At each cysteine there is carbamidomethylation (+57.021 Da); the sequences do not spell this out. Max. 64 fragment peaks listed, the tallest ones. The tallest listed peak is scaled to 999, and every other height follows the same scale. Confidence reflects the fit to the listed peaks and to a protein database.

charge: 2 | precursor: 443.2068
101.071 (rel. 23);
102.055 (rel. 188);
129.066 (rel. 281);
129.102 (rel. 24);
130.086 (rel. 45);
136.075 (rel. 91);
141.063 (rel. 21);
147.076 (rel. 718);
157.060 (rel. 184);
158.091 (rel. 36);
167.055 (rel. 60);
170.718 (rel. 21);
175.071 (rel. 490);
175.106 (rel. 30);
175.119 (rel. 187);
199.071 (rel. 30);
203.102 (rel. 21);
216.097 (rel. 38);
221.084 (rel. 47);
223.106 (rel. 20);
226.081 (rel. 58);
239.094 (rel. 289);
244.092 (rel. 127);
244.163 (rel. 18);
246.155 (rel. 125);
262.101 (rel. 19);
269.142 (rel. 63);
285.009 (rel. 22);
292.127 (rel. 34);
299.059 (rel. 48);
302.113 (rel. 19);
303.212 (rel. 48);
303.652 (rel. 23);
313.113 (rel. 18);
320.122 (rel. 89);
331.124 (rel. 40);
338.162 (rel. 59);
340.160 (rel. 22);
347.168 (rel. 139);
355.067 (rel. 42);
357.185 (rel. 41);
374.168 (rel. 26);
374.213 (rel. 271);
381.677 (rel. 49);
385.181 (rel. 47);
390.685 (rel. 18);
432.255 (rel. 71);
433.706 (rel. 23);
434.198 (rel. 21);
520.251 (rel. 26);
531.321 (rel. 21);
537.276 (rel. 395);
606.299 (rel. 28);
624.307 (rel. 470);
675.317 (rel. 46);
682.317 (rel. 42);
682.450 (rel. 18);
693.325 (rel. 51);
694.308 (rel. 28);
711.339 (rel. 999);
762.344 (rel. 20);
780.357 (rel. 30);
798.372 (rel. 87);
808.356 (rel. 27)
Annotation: [(175.119, "y1 +R"), (246.155, "y2 +A"), (374.213, "y3 +Q"), (537.276, "y4 +Y"), (269.142, "y4++"), (624.307, "y5 +S"), (711.339, "y6 +S"), (798.372, "y7 +S"), (175.071, "b2 +SS"), (262.101, "b3 +S"), (158.091, "y1-NH3"), (357.185, "y3-NH3"), (520.251, "y4-NH3"), (606.299, "y5-H2O"), (303.652, "y5-H2O++"), (693.325, "y6-H2O"), (694.308, "y6-NH3"), (347.168, "y6-H2O++"), (780.357, "y7-H2O"), (390.685, "y7-H2O++"), (157.060, "b2-H2O"), (244.092, "b3-H2O"), (331.124, "b4-H2O"), (147.076, "a2"), (434.198, "precursor-H2O++"), (292.127, "int(YQ)"), (101.071, "Imm-Q"), (136.075, "Imm-Y")]
Matches:
  SSSSYQAR, 99%
PTMs: none | Chemical formula: C35H56N12O15 | Precursor mass error: +0.3 ppm | Matched intensity: 71% | Protein: Dolichyl-diphosphooligosaccharide--protein glycosyltransferase subunit 1 (AXG93_4476s1080, A0A176W6K3) | Location: 467-474 | Taxon: Marchantia polymorpha

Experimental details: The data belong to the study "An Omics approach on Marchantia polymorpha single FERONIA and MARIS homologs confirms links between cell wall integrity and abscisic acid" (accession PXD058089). Material from Marchantia polymorpha was analysed. Experimental condition: run type: fraction series; material: thallus with rhizoids; pooled conditions: Tak-1, Tak-2, Mpfer-1, Mpmri-1; extract: strong cation exchange fractionation; fraction: SCX fraction 5. The proteins underwent trypsin digestion. Recorded with HCD fragmentation (instrument: Q Exactive Plus).